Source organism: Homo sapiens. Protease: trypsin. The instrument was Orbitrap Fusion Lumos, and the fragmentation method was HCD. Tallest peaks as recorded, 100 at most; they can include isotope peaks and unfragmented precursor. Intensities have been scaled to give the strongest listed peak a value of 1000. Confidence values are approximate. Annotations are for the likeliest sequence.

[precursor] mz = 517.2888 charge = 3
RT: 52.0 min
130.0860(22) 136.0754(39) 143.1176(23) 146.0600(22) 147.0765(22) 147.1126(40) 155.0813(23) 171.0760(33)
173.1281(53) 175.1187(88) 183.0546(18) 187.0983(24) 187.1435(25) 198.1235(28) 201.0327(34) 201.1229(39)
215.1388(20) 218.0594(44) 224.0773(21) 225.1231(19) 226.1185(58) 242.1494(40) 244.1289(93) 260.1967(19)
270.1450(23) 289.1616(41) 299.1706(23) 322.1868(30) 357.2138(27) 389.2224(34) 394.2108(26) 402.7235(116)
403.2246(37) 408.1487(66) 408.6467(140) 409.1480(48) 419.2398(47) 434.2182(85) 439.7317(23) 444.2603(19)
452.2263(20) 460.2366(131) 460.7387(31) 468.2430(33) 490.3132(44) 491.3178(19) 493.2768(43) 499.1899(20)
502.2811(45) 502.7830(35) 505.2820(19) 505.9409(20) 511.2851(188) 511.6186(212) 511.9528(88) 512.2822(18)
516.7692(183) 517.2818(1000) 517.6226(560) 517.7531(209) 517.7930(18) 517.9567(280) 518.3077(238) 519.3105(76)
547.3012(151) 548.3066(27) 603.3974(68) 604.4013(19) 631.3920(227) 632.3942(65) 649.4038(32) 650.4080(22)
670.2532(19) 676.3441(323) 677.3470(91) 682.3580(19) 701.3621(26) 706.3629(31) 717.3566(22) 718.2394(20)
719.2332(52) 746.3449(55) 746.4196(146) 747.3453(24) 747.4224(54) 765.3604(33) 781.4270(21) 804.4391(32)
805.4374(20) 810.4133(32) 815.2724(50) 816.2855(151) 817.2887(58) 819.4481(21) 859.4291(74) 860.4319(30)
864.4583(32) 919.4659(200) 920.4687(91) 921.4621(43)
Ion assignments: y1 (175.1187), y3 (434.2182), y4 (547.3012), y5 (676.3441), y6 (804.4391), y6++ (402.7235), y7 (919.4659), y7++ (460.2366), b3 (419.2398), b5 (631.3920), b6 (746.4196), b8++ (502.2811), y6-NH3++ (394.2108), b8-H2O++ (493.2768), a5 (603.3974), precursor-H2O+++ (511.2851), N[Deamidated]K internal (244.1289), IN[Deamidated]K internal (357.2138), imm Y (136.0754), y6++ isotope (403.2246), y7++ isotope (460.7387), b8++ isotope (502.7830), precursor-H2O+++ isotope (511.6186), precursor-H2O+++ 2nd isotope (511.9528), precursor-H2O+++ 3rd isotope (512.2822), y4 isotope (548.3066), a5 isotope (604.4013), b5 isotope (632.3942), y5 isotope (677.3470), b6 isotope (747.4224), y6 isotope (805.4374), y7 isotope (920.4687)
Top candidate: RVYVIN[Deamidated]KEIC[Carbamidomethyl]VR 99%
Modifications: deamidation on N6 and carbamidomethylation on C10
Calculated mass: 1548.8446 Da
Error: -0.0 ppm
Protein: Microfibrillar-associated protein 2 (MFAP2, P55001)
Position in protein: 128-139